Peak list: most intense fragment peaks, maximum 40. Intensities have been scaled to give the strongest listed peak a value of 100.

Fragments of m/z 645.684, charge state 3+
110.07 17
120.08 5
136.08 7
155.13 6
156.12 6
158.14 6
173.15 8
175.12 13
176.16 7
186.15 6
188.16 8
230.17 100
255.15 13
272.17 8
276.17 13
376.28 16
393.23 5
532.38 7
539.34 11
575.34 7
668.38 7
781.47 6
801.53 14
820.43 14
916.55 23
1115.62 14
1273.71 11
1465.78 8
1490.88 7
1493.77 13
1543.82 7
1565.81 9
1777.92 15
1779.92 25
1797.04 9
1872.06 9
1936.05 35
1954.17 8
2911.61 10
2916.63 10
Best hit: [TMT6plex]-YSYK[TMT6plex]DSFGSAVPR
Estimated confidence: high, 90%
Intensity explained: 39%; Bonds covered: 5 of 12; Protein's organism: Homo sapiens; Order taken from the database: S2-D5, S6-S9, A10-V11
Annotated peaks: y(1) (175.12); y(2) (272.17); y(8) (820.43); b(1) (393.23); b(5) (1115.62); b(9) (1493.77); y(2)-NH3 (255.15); a(9) (1465.78); F immonium (120.08); Y immonium (136.08); whole tag (230.17)

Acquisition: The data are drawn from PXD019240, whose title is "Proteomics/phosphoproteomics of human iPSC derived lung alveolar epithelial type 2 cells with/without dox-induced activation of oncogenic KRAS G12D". Source organism: Homo sapiens. Conditions of this sample: strain: iPSC line with NKX2-1 GFP and SFTPC tdTomato reporters; material: iPSC-derived alveolar epithelial type 2 cells; genotype: doxycycline-inducible KRAS G12D in AAVS1; extract: whole proteome; tmt mix: doxycycline vs vehicle. Proteins were proteolysed with trypsin. Instrument = Q Exactive HF-X. Peaks come from MaxQuant's processed lists, in which most multiply charged fragments are given as 1+.